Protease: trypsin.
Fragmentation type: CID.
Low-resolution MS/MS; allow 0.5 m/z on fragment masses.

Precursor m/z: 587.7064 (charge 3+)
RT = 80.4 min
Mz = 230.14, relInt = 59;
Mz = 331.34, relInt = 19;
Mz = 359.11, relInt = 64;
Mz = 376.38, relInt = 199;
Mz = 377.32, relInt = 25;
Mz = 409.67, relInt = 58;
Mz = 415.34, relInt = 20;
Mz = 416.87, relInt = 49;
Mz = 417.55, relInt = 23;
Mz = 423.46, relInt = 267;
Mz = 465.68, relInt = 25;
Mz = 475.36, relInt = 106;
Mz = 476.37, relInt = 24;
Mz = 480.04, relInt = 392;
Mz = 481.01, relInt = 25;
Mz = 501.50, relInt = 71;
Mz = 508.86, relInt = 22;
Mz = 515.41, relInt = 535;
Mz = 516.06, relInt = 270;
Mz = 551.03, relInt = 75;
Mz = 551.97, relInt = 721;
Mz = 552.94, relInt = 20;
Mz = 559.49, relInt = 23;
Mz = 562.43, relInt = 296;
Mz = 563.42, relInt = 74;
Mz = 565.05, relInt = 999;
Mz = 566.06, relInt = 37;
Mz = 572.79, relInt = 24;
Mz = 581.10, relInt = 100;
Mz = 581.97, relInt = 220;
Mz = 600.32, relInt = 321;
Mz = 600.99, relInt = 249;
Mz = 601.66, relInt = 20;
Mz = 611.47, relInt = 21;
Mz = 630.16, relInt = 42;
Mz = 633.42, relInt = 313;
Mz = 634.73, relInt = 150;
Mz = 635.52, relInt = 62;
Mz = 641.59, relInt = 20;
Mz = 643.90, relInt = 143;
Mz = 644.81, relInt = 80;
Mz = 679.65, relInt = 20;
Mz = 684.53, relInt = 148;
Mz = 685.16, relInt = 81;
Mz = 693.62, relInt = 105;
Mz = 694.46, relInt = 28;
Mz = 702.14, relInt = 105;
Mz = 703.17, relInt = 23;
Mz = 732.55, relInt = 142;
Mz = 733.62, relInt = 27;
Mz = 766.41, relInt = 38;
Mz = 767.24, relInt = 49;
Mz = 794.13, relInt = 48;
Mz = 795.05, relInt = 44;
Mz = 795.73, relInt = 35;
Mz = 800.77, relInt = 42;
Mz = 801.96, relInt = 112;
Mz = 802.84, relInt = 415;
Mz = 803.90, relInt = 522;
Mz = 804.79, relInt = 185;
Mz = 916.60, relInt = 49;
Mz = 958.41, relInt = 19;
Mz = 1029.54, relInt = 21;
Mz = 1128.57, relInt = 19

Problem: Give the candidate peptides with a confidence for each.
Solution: (+229.16)-EK(+229.16)ELAVASVK(+229.16)
Match confidence: high, 99%

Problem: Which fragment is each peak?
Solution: a1 at 331.34; y1 at 376.38; y1 M+1 at 377.32; b3^2 at 423.46; y2 at 475.36; y2 M+1 at 476.37; b4^2 at 480.04; b5^2 at 515.41; y3 at 562.43; y3 M+1 at 563.42; b6^2 at 565.05; precursor-H2O^3 at 581.97; b7^2 at 600.32; y4 at 633.42; b8^2 at 643.90; b9-H2O^2 at 684.53; b9^2 at 693.62; y9^2 at 702.14; y5 at 732.55; y5 M+1 at 733.62; y7 at 916.60

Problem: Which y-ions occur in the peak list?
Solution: y1, y2, y3, y4, y5, y7 and y9.

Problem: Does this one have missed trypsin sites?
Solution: Count: 1. Location: after K2.

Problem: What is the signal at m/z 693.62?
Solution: Peak m/z 693.62 -> b9^2: the first 9 residues (EKELAVASV), charge 2+.

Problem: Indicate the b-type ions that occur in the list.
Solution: b3, b4, b5, b6, b7, b8 and b9.